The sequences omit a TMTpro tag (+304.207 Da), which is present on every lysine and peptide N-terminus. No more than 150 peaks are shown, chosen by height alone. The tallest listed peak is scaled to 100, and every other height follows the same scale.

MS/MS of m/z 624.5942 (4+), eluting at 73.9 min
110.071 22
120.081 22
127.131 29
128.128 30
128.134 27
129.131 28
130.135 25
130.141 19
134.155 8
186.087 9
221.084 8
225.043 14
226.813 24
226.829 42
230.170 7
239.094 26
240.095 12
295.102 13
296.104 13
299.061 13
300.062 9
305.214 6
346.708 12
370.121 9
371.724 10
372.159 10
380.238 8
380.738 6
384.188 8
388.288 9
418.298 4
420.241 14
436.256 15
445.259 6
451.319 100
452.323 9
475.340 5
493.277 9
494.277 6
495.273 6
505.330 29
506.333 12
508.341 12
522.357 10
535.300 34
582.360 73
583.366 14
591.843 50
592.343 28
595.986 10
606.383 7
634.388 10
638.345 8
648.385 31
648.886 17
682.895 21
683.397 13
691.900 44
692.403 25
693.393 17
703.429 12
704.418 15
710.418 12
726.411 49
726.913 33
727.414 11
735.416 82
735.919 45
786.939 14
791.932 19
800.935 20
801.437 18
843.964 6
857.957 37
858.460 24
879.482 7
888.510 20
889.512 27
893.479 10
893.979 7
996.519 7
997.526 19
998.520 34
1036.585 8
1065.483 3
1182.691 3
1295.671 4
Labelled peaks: 127.131: tag reporter, 128.128: tag reporter, 128.134: tag reporter, 129.131: tag reporter, 130.135: tag reporter, 130.141: tag reporter, 134.155: tag reporter, 186.087: NA internal, 305.214: whole tag, 420.241: b1, 451.319: y1, 452.323: y1 isotope, 535.300: b7^2+, 582.360: y2, 583.366: y2 isotope, 591.843: b8^2+, 592.343: b8^2+ isotope, 648.385: b9^2+, 648.886: b9^2+ isotope, 682.895: b10-18^2+, 683.397: b10-18^2+ isotope, 691.900: b10^2+, 692.403: y3-18, 693.393: y3-17, 710.418: y3, 726.411: b11-18^2+, 726.913: b11-18^2+ isotope, 727.414: b11-18^2+ 2nd isotope, 735.416: b11^2+, 735.919: b11^2+ isotope, 791.932: b12-18^2+, 800.935: b12^2+, 801.437: b12^2+ isotope, 857.957: b13^2+, 858.460: b13^2+ isotope, 893.479: b14^2+, 893.979: b14^2+ isotope, 1295.671: y9-18
Best hit: DVRPPAELISSMNAQMK (prob. 99%)
Chemical formula: C95[13C]14H185N25[15N]4O32S2; Calculated monoisotopic mass: 2494.3533 Da; Mass error: -2.2 ppm; Intensity explained: 63%; Precursor neutral mass: 2494.348 Da; Order not shown by the fragments: V2-E7

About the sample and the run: The proteins underwent trypsin digestion. Acquisition was done on Orbitrap Fusion Lumos.